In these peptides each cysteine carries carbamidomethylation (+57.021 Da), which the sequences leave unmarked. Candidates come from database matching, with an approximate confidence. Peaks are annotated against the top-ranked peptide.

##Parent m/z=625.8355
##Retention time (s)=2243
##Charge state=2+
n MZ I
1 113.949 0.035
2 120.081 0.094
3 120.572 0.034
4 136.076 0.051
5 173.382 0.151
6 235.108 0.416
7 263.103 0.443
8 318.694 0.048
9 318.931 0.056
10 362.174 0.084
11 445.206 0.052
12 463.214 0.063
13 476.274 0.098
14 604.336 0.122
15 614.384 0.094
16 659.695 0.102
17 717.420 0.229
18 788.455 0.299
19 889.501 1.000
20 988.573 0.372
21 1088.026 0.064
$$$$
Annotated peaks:
y4 476.274
y5 +Q 604.336
y6 +L 717.420
y7 +A 788.455
y8 +T 889.501
y9 +V 988.573
b2 +DF 263.103
b3 +V 362.174
b4-H2O 445.206
a2 235.108
Imm-F 120.081
Best match: DFVTALQLDTK
ID confidence: very strong
Modifications: none; Formula: C56H91N13O19; Theoretical neutral mass: 1249.6554 Da; Error: +0.8 ppm; Backbone bonds with an ion: 6 of 10; Protein's organism: Ferrimicrobium acidiphilum; Measured neutral mass: 1249.656 Da

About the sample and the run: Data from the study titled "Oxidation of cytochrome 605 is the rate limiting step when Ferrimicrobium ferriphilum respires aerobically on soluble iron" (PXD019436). Organism: Ferrimicrobium acidiphilum DSM 19497. Sample conditions: strain: DSM 19497; material: cells. Proteins were digested with trypsin. MS/MS on Orbitrap Fusion, fragmentation by HCD.